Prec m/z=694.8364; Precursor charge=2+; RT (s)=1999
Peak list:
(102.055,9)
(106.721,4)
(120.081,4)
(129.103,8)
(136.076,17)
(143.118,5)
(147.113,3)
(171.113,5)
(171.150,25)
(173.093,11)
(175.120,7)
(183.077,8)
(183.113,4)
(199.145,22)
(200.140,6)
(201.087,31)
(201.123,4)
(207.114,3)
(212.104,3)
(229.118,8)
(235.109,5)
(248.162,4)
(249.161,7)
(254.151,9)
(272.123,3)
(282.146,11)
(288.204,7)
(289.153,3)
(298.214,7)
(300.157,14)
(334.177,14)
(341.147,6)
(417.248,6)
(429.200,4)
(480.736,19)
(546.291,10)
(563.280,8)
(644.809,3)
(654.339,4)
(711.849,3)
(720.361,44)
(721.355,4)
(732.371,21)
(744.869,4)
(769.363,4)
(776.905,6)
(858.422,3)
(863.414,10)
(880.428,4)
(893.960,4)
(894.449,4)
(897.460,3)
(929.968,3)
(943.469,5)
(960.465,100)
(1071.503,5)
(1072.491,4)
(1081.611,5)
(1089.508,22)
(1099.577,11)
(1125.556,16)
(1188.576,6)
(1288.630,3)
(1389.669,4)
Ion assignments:
ion	m/z
a1+	102.055
internal AV-CO	143.118
internal AV	171.113
a2+	173.093
y1+	175.120
b2-H2O+	183.077
b2+	201.087
internal VE-CO	201.123
internal VE	229.118
b3-H2O+	282.146
y2+	288.204
b3+	300.157
y3+	417.248
b4+	429.200
y7++	480.736
y4+	546.291
y5+	732.371
y6+	863.414
y7+	960.465
y8-H2O+	1071.503
y8-NH3+	1072.491
y8+	1089.508
y9+	1188.576
Potential peptides:
1) EAVEPMWEELR (prob. 99%)
Mods: none
Elemental formula: C61H93N15O20S
Monoisotopic mass: 1387.6442 Da
Mass error: +10.1 ppm
Backbone bonds with an ion: 9 of 10
Protein match: Sulfite reductase, assimilatory-type (DVU_1597, Q05805)
Species: Nitratidesulfovibrio vulgaris
Measured neutral mass: 1387.658 Da

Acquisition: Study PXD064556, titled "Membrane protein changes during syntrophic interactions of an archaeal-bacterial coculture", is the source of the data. Species listed for the study: Nitratidesulfovibrio vulgaris str. Hildenborough and Methanococcus maripaludis S2. Proteins were digested with trypsin. Instrument used: Orbitrap Exploris 480. Fragmentation used: HCD.